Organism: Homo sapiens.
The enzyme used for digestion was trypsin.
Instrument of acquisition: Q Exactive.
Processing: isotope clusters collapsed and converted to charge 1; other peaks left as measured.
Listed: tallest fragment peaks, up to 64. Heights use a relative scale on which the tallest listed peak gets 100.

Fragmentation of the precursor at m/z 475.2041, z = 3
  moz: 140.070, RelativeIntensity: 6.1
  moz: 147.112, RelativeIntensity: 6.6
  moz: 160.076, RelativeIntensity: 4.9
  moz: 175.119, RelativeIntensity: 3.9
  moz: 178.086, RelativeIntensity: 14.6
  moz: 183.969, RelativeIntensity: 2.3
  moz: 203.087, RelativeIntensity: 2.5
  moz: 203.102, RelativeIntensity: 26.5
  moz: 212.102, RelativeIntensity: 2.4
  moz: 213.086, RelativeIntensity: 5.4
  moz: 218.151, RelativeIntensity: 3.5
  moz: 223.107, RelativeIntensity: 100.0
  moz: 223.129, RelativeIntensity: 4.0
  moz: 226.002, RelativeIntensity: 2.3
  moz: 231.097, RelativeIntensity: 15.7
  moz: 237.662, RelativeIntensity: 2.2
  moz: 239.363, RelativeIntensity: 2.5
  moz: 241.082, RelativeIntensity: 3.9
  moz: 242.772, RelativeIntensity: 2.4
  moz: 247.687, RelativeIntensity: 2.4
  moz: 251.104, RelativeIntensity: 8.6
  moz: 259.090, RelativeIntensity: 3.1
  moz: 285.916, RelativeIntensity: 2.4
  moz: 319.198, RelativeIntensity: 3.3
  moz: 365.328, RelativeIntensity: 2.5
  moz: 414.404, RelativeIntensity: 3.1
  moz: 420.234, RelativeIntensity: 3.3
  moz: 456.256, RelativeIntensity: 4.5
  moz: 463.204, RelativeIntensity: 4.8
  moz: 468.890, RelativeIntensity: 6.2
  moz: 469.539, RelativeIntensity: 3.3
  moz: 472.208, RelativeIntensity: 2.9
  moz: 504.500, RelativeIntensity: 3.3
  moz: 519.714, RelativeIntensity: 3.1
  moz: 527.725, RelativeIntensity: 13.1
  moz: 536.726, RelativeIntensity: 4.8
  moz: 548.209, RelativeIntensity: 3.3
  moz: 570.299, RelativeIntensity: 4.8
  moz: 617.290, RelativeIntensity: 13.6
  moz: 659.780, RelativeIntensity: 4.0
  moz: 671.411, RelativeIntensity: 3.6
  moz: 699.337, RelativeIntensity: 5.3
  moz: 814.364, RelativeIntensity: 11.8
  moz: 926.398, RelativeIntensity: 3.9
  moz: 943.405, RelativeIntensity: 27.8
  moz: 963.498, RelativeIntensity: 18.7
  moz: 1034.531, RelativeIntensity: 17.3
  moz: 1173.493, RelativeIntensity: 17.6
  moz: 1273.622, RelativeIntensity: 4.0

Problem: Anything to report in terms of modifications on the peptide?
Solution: None to report.

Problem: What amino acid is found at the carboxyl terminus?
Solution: It is lysine (K).

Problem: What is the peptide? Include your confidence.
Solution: SYTEEDENHTAK
Confidence: almost certain

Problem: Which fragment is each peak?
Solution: {"y1": 147.11, "int. TE-28": 203.10, "int. TE-18": 213.09, "y2": 218.15, "a2": 223.11, "int. TE": 231.10, "int. EE-18": 241.08, "b2": 251.10, "int. EE": 259.09, "y3": 319.20, "y4": 456.26, "y8-18(2+)": 463.20, "y8(2+)": 472.21, "y9-18(2+)": 527.73, "y9(2+)": 536.73, "y5": 570.30, "y11-18(2+)": 659.78, "y6": 699.34, "y7": 814.36, "y8-17": 926.40, "y8": 943.41, "y10": 1173.49}

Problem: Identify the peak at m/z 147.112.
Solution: Identity of m/z 147.112: y1 - the last residue (K), charge 1+.

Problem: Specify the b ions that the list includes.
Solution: b2.

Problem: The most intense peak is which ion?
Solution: The ion a2 gives the peak at m/z 223.107; it corresponds to the first 2 residues (SY), charge 1+, minus CO.